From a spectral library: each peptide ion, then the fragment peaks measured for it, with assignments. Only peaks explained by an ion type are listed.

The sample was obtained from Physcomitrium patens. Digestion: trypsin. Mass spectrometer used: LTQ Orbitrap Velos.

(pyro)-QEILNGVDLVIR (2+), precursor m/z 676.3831
peak(175.118, 2) y1+
peak(288.203, 2) y2+
peak(326.170, 4) a3+
peak(354.166, 7) b3+
peak(387.273, 2) y3+
peak(467.248, 2) b4+
peak(500.353, 8) y4+
peak(581.297, 2) b5+
peak(615.381, 27) y5+
peak(638.311, 11) b6+
peak(714.456, 7) y6+
peak(771.470, 79) y7+
peak(852.395, 4) b8+
peak(868.485, 26) y8-NH3+
peak(885.515, 100) y8+
peak(965.489, 7) b9+
peak(981.573, 15) y9-NH3+
peak(998.594, 29) y9+
peak(1064.554, 12) b10+
Conf.: 99%

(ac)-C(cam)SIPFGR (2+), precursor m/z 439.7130
peak(175.053, 1) a1+
peak(175.119, 2) y1+
peak(203.048, 4) b1+
peak(217.133, 1) PF-CO internal
peak(238.634, 2) y4++
peak(245.128, 1) PF internal
peak(272.069, 2) b2-H2O+
peak(290.081, 2) b2+
peak(362.182, 1) y3-NH3+
peak(379.208, 2) y3+
peak(459.234, 10) y4-NH3+
peak(476.261, 100) y4+
peak(589.344, 3) y5+
peak(676.377, 53) y6+
Conf.: 99%